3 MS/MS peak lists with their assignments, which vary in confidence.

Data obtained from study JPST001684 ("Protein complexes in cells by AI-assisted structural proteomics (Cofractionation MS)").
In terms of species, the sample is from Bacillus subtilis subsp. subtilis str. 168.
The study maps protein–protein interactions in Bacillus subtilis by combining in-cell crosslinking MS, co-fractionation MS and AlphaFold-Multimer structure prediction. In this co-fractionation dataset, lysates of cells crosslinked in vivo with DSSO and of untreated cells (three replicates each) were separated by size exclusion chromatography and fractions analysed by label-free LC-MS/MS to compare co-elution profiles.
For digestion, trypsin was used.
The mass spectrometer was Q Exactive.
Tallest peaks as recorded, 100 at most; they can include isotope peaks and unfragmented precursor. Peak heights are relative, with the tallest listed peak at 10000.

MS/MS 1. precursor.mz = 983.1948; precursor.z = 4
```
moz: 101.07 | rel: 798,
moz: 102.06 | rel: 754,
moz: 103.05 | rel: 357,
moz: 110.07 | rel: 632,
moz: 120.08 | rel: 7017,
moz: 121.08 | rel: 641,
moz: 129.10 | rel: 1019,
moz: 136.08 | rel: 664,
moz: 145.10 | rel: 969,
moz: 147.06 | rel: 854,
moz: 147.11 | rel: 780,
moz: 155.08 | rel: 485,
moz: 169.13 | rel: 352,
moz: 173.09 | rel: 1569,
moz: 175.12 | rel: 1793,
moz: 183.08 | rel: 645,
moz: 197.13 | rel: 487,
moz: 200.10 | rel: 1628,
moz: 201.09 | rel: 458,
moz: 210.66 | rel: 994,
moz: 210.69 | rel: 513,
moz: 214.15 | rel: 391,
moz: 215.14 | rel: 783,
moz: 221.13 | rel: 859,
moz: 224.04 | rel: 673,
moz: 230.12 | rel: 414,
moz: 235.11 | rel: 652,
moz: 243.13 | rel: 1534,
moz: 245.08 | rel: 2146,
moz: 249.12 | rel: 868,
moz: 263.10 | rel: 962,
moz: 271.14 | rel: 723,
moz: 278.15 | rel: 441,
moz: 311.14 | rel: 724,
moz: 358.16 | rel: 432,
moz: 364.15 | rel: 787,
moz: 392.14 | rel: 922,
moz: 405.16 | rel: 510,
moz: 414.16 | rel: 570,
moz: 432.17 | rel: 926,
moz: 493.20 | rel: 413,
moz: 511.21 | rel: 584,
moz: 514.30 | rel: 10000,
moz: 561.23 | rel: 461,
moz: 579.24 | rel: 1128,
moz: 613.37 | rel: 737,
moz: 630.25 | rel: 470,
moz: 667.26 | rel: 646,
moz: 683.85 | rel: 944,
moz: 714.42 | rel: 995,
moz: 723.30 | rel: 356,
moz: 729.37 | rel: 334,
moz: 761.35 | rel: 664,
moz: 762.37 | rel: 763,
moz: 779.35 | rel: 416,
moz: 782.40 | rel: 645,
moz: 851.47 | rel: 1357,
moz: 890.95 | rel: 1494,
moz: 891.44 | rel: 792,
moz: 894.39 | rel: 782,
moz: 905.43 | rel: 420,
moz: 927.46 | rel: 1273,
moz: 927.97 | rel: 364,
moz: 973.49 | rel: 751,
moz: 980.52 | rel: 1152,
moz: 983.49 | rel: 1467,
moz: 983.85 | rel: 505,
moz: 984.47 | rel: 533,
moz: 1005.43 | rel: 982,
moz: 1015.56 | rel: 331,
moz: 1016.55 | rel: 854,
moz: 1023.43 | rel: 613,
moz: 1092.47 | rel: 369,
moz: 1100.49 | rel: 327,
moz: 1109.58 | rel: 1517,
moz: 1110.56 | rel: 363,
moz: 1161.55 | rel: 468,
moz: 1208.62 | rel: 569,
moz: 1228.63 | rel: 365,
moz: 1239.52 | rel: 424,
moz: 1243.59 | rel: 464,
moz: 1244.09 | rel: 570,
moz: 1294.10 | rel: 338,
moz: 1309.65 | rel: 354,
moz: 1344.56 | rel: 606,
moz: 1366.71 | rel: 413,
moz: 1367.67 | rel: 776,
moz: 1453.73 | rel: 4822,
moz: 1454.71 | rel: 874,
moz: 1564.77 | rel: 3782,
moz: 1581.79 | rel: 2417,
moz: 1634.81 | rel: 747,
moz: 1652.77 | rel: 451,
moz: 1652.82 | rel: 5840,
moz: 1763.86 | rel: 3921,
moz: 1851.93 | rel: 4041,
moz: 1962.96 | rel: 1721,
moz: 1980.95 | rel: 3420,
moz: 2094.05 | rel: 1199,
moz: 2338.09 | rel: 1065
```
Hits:
- TASGDFSLDEC[+71.0371]FTFDELEAQAQSGTVEEHTVPIER - 90%
Ions assigned: 101.07 Imm-Q, 102.06 Imm-E, 110.07 Imm-H, 120.08 Imm-F, 121.08 Imm-F iso1, 145.10 a2, 155.08 b2-H2O, 169.13 VP-CO internal, 173.09 b2, 175.12 y1, 183.08 EA-H2O internal, 197.13 VP internal, 200.10 AQ internal, 201.09 EA internal, 215.14 EL-CO internal, 221.13 FT-CO internal, 235.11 FS internal, 243.13 EL internal, 245.08 DE internal, 249.12 FT internal, 263.10 DF internal, 271.14 AQA internal, 358.16 LDE internal, 364.15 TFD internal, 392.14 FDE internal, 414.16 b5-H2O, 432.17 b5, 514.30 y4, 561.23 b6-H2O, 579.24 b6, 613.37 y5, 683.85 y12(2+), 714.42 y6, 761.35 b8-H2O, 779.35 b8, 782.40 y14-H2O(2+), 851.47 y7, 890.95 y16(2+), 891.44 y16(2+) iso1, 894.39 b9, 980.52 y8, 1005.43 b10-H2O, 1023.43 b10, 1109.58 y9, 1208.62 y10, 1309.65 y11, 1344.56 b12, 1366.71 y12, 1453.73 y13, 1564.77 y14-NH3, 1581.79 y14, 1634.81 y15-H2O, 1652.82 y15, 1763.86 y16-NH3, 1851.93 y17, 1962.96 y18-H2O, 1980.95 y18, 2094.05 y19, 2338.09 y21

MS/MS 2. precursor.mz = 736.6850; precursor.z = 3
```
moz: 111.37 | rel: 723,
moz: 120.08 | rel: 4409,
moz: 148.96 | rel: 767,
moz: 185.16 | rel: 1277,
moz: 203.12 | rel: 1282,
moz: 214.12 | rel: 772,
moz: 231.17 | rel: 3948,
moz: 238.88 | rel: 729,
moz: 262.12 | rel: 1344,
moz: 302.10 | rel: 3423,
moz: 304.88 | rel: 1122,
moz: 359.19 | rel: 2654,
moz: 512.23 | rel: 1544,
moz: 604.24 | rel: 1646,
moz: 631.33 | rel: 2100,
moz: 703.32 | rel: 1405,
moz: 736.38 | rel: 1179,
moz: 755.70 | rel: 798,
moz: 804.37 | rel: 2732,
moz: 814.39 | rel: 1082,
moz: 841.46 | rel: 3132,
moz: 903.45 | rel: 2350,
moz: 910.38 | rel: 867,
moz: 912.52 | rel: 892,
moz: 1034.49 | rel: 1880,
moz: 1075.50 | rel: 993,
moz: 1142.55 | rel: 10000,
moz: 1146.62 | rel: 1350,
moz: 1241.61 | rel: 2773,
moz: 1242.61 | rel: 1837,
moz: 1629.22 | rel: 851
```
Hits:
- DMSRNPLFNVMVTTENPDK - 90%
Formula: C93H150N26O32S2; Calculated monoisotopic mass: 2207.0351 Da; Mass error: -0.9 ppm; Cleavages seen: 8 of 18; Residues the ladder does not order: D1-N5, P6-L7, F8-N9, T14-N16, P17-K19
Ions assigned: 120.08 Imm-F, 359.19 y3, 604.24 b5, 703.32 y6, 804.37 y7, 814.39 b7, 903.45 y8, 1034.49 y9, 1075.50 b9

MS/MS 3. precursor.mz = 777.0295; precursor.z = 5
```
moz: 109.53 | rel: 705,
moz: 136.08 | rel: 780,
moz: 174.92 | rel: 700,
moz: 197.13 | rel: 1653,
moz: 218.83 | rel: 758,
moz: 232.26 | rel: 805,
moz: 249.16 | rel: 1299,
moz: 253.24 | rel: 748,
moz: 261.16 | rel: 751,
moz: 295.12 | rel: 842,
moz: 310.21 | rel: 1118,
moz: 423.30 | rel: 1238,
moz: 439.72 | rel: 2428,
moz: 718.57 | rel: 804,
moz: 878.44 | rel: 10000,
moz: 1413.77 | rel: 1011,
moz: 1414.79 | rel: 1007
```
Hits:
- IYAVSTSVGPGAANLVAAAGTALANNIPVLLIPADTFATR - 60%
Ions assigned: 136.08 Imm-Y, 197.13 PV internal, 249.16 a2, 310.21 IPV internal, 423.30 IPVL internal, 439.72 y8(2+), 878.44 y8